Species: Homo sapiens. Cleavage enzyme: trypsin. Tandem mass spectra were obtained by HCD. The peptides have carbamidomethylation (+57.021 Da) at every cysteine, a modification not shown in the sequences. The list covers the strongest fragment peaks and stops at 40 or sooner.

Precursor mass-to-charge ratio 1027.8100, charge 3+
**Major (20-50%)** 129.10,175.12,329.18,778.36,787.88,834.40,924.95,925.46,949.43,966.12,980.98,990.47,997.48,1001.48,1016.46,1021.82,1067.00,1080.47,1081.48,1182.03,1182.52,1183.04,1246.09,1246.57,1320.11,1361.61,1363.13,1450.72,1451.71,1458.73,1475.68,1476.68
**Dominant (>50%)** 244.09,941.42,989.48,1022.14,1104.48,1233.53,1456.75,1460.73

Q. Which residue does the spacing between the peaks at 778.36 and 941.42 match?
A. Gap 163.06: tyrosine (Y), residue mass 163.06.

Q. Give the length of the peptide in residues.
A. It has 26 residues.

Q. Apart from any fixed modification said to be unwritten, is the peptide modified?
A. No, there is none to report.

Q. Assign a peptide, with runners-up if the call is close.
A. DAGLSFKDDMPKSDVNKEYYTQNMER
Est. probability: 99%

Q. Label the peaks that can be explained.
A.
y1: 175.12
b3: 244.09
internal AGLS: 329.18
y6: 778.36
y12²⁺: 787.88
b8: 834.40
b17²⁺: 924.95
b17²⁺ isotope: 925.46
y7: 941.42
b9: 949.43
b18²⁺: 989.48
y16²⁺: 1001.48
prec-NH3³⁺: 1022.14
y17²⁺: 1067.00
b10: 1080.47
b10 isotope: 1081.48
y8: 1104.48
y19²⁺: 1182.03
y9: 1233.53
y20²⁺: 1246.09
y10: 1361.61
y22²⁺: 1363.13
y11: 1475.68
y11 isotope: 1476.68

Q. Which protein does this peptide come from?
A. Pre-mRNA-splicing factor RBM22 (RBM22, Q9NW64), residues 98 to 123.

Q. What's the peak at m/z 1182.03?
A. m/z 1182.03 is y19²⁺: the last 19 residues (DDMPKSDVNKEYYTQNMER), charge 2+.

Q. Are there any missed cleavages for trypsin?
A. 3, on the C-terminal side of K7, K12 and K17.